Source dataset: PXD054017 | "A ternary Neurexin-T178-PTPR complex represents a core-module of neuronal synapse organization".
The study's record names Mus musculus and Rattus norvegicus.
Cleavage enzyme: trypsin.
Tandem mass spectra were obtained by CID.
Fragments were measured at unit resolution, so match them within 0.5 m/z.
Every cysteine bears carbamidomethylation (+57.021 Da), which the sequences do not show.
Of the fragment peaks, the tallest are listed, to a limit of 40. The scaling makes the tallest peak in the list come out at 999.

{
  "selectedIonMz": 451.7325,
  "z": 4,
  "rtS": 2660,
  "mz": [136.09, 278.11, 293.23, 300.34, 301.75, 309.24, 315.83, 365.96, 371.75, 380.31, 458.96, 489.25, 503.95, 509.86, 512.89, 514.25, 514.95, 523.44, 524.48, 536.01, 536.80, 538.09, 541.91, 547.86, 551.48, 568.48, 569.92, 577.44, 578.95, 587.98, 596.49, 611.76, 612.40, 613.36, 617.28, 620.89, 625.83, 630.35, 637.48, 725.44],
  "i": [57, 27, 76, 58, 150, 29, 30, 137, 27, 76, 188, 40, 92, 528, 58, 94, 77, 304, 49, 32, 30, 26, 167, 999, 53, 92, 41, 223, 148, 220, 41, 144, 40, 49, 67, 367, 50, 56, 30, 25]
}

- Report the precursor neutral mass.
  Using (m/z − 1.00728) × 4, the mass is 1802.901 Da.

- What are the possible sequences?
  YNRPVEEWLQEKGR (prob. 99%)

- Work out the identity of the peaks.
  b2 at 278.11; y5++ at 309.24; b5++ at 315.83; y6++ at 365.96; b6++ at 380.31; y7++ at 458.96; y4 at 489.25; y12-H2O+++ or y12-NH3+++ at 503.95; y12+++ at 509.86; b4-NH3 or y8-H2O++ at 514.25; y8++ at 523.44; y13+++ at 547.86; y9-H2O++ at 578.95; y9++ at 587.98; b5-H2O at 612.40; b5-NH3 at 613.36; y5 at 617.28; b5 at 630.35; y10++ at 637.48

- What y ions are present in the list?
  y4, y5, y6, y7, y8, y9, y10, y12 and y13.

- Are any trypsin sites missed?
  1, located after K12.